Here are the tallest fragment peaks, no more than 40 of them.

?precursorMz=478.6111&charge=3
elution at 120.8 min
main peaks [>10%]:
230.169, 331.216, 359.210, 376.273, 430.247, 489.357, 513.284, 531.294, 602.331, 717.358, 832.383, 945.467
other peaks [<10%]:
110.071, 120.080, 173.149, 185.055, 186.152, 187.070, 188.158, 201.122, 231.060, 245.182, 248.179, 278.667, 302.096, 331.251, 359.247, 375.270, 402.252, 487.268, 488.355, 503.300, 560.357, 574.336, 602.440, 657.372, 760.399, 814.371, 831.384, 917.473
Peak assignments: y1 376.27, y2 489.36, y2++ 245.18, y3 602.44, b1 359.21, b2 430.25, b3 531.29, b4 602.33, b5 717.36, b6 832.38, b7 945.47, y1-NH3 359.25, b3-H2O 513.28, b6-H2O 814.37, a1 331.22, a2 402.25, a3 503.30, a4 574.34, a7 917.47, internal AD 187.07, internal DD 231.06, internal ADD 302.10, cleaved tag 230.17
Putative peptide: [+229.1629]-EATADDLIK[+229.1629] (prob. 99%)
Chemical formula: C57[13C]8H110N12[15N]2O21 | Monoisotopic mass: 1432.8179 Da | Precursor mass error: -4.5 ppm | Share of listed intensity explained: 91% | Backbone bonds with an ion: 8 of 8 | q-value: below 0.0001 | Observed mass: 1432.811 Da | Stretches of unproven order: none

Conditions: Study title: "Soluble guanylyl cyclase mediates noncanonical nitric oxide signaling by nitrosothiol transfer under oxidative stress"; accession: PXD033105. The study's record names Mus musculus and Rattus norvegicus. The proteins had been digested by trypsin. Note that the instrument was Q Exactive HF.